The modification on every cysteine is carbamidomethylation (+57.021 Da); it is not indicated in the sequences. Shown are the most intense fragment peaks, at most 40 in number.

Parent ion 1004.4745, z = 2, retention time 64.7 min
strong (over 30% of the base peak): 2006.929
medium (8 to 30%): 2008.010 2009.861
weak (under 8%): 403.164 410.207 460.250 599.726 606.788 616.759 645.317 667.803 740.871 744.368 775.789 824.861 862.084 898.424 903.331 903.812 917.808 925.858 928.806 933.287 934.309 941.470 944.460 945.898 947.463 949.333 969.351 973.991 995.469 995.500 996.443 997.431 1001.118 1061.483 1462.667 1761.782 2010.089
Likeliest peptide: VFIGEQCIGGGSDVEGLDR [probable]
Molecular formula: C84H134N24O31S; Intensity explained: 12%; Precursor neutral mass: 2006.934 Da
Marked peaks: y4 at 460.25, y11 at 1061.48, y13^2 at 667.80, y14 at 1462.67, y16^2 at 824.86, b8 at 947.46, p-H2O^2 at 995.47

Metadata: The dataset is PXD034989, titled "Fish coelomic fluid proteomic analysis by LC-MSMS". Protein cleavage by trypsin. The mass spectrometer used for acquisition was timsTOF Pro.